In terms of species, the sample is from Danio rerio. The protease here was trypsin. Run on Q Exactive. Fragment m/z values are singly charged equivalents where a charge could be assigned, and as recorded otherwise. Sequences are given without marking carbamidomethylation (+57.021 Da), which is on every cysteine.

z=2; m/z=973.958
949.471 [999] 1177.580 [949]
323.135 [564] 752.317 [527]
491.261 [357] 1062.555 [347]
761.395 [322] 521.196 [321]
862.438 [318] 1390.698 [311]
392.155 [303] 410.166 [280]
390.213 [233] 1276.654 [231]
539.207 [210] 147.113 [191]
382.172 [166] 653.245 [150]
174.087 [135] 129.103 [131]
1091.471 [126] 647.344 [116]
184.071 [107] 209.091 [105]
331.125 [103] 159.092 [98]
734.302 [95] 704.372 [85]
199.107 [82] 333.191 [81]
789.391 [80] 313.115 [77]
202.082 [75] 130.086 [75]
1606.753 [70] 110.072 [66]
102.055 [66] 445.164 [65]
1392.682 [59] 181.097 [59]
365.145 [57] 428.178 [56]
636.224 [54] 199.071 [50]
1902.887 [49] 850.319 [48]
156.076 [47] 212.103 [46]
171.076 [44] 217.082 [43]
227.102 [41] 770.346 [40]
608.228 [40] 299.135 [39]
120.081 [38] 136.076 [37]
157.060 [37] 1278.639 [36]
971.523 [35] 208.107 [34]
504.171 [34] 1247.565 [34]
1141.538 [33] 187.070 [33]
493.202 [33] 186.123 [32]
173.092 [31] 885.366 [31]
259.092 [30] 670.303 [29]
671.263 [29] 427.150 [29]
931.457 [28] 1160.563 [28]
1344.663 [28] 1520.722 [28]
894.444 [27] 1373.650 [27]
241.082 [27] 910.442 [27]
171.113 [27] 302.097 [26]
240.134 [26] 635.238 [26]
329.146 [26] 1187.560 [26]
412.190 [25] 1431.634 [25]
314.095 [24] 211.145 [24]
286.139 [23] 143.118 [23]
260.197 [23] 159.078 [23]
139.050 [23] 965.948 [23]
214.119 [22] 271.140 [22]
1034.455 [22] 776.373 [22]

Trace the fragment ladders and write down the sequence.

The precursor ion at m/z 973.958 carries charge 2+, so its neutral mass is 1945.901 Da.

The y-ion series, read from the C-terminus, with a start of 19.018 (water plus a proton):
y1 147.113: +128.095 = K
y2 333.191: +186.078 = W
y3 390.213: +57.022 = G
y4 491.261: +101.048 = T
y? 647.344: +156.083 = maybe R, or G + V; order not shown
y? 704.372: +57.028 = G
y? 761.395: +57.023 = G
y? 862.438: +101.043 = T
y? 949.471: +87.033 = S
y? 1062.555: +113.084 = L/I
y? 1177.580: +115.025 = D
y? 1276.654: +99.074 = V
y? 1390.698: +114.044 = N
y? 1606.753: +216.055 = maybe D + T, or E + S; order not shown
Delta (MH+ - last y): 340.16 = an unresolved gap

For the b series, read from the N-terminus and start from a proton (1.007):
b2 227.102: +226.095 = maybe E + P; order not shown
b4 428.178: +201.076 = maybe N + S; order not shown
b6 671.263: +243.085 = maybe D + Q, or E + N, or G + W; order not shown
b8 885.366: +214.103 = maybe D + V; order not shown

Given the precursor mass, the b ion at 227.102 and the y ion at 1606.753 break bonds that are 114.06 apart: N
Given the precursor mass, the b ion at 428.178 and the y ion at 1606.753 break bonds that are 87.02 apart: S
Given the precursor mass, the b ion at 428.178 and the y ion at 1390.698 break bonds that are 129.04 apart: E

Partial sequence: [gap 226.095]NSENVDLSTGG[gap 156.083]TGWK. Any L could be I.

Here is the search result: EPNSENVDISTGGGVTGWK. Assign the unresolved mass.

EP accounts for the 226.095 gap (calc. 226.095).
GV accounts for the 156.083 gap (calc. 156.090).
Peptide mass: 1945.902 Da (calculated).

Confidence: secure
Matched peaks: y1 147.113; y2 333.191; y3 390.213; y4 491.261; y6 647.344; y7 704.372; y8 761.395; y9 862.438; y10 949.471; y11 1062.555; y12 1177.580; y13 1276.654; y14 1390.698; y16 1606.753; b2 227.102; b4 428.178; b6 671.263; b8 885.366; y1-H2O 129.103; y1-NH3 130.086; y10-H2O 931.457; y12-NH3 1160.563; b2-H2O 209.091; b3-H2O 323.135; b4-H2O 410.166; b5-H2O 539.207; b6-H2O 653.245; b7-H2O 752.317; a1 102.055; a2 199.107; int(TG) 159.078; int(NS-CO) 174.087; int(NS-H2O) 184.071; int(NV-CO) 186.123; int(SE-H2O) 199.071; int(NS) 202.082; int(PN) 212.103; int(NV) 214.119; int(SE) 217.082; int(GGGV) 271.140; int(PNS) 299.135; int(NSE-H2O) 313.115; int(NVD) 329.146; int(NSE) 331.125; immonium W 159.092